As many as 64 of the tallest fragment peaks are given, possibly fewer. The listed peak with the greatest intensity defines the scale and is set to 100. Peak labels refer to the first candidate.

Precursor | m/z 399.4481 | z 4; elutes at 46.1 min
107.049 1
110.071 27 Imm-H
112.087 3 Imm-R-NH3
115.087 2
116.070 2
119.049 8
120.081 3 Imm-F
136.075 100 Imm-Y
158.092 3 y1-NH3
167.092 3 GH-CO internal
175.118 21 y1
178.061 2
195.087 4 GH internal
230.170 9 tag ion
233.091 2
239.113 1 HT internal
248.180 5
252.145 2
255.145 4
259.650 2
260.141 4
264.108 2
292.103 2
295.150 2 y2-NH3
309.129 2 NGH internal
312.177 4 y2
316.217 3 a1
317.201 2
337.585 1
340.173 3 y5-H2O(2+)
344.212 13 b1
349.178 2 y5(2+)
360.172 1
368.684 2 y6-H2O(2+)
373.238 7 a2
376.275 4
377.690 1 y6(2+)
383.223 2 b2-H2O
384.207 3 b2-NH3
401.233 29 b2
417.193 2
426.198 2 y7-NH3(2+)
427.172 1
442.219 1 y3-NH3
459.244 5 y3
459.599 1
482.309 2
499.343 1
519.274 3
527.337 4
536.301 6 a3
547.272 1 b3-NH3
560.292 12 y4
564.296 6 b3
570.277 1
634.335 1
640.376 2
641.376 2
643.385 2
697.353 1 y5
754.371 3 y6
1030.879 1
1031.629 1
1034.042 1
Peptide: (tmt)-NGYYNGHTFHR - 99%
Modified residues: a TMT 6/10/11-plex tag on the N-terminus
Chemical formula: C69[13C]4H100N21[15N]O19
Error: -0.4 ppm
Matched intensity: 80%
Bond coverage: 9 of 10
Observed mass: 1593.763 Da

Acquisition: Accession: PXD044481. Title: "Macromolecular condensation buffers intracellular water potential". Sample source (organism): Mus musculus. Proteolytic enzyme: trypsin. The measurements used Q Exactive as the mass spectrometer and HCD for fragmentation.